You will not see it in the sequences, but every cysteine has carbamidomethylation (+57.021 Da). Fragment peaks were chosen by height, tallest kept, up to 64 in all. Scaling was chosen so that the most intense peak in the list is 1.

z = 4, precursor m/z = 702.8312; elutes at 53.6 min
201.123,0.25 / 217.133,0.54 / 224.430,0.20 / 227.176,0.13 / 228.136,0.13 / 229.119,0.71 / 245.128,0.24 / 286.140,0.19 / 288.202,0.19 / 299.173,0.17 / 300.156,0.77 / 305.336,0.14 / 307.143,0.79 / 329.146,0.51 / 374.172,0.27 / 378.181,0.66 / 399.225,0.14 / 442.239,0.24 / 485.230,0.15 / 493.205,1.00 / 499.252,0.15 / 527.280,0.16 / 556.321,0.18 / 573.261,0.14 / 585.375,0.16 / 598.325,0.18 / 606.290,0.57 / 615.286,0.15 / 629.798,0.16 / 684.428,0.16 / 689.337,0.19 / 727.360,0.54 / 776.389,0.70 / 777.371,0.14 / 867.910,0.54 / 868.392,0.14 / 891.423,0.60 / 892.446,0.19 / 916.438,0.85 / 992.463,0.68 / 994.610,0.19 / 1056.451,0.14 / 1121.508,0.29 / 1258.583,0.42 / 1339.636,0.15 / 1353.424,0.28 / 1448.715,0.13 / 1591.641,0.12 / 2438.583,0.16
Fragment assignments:
307.143 y2
378.181 y3
493.205 y4
606.290 y5
776.389 y7
891.423 y8
992.463 y9
1121.508 y10
1258.583 y11
629.798 y11^2
867.910 y15^2
916.438 y16^2
229.119 b2
300.156 b3
399.225 b4
527.280 b5
598.325 b6
727.360 b7
1339.636 y12-H2O
201.123 a2
217.133 int PF-CO
227.176 int LI
228.136 int VQ
245.128 int PF
286.140 int DAV
299.173 int AVQ
329.146 int QAE
374.172 int PFE
Possible identities:
1. IDAVQAEYSPFETVHETN(deam)GLIDACK	confident
Calculated monoisotopic mass: 2807.2960 Da | Cleavages seen: 17 of 24 | Measured neutral mass: 2807.296 Da | Residues whose order the peaks leave open: I1-D2, Y8-S9, F11-V14, G19-L20, C24-K25

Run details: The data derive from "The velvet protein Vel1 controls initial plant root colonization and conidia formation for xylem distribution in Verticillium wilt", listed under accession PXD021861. Sample origin: Verticillium dahliae JR2. Conditions of this sample: strain: JR2; material: vegetative mycelium; medium: potato dextrose medium; time: 72 h growth; extract: GFP-Trap affinity pull-down eluate. Proteolysis was carried out with trypsin. Fragment spectra were generated by HCD and measured on Q Exactive HF.